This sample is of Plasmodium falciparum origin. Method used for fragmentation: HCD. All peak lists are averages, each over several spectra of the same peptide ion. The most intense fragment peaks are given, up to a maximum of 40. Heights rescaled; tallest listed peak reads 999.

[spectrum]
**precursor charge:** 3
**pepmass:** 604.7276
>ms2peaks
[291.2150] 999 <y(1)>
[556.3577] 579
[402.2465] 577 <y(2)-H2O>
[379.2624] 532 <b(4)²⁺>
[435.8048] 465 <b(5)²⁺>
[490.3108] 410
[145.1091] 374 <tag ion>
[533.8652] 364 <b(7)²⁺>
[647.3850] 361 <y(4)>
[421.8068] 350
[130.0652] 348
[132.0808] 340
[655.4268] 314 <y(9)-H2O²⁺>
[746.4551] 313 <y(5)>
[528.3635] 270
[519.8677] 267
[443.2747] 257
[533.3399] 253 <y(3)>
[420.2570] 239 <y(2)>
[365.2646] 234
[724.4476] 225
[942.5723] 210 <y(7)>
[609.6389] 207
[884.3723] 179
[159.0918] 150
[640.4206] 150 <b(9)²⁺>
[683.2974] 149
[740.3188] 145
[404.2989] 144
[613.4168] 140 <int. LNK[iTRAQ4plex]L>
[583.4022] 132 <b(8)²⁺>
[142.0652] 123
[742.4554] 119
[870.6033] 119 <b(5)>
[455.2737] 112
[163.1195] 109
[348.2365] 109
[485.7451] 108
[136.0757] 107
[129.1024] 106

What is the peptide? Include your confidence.
1. [iTRAQ4plex]-LLNK[iTRAQ4plex]LPVVNLEK[iTRAQ4plex] (very strong, 99%)

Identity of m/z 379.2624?
The ion b(4)²⁺ accounts for m/z 379.2624: the first 4 residues (LLNK), charge 2+.

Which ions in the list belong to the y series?
y1, y2, y3, y4, y5 and y7.

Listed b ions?
b4, b5, b7, b8 and b9.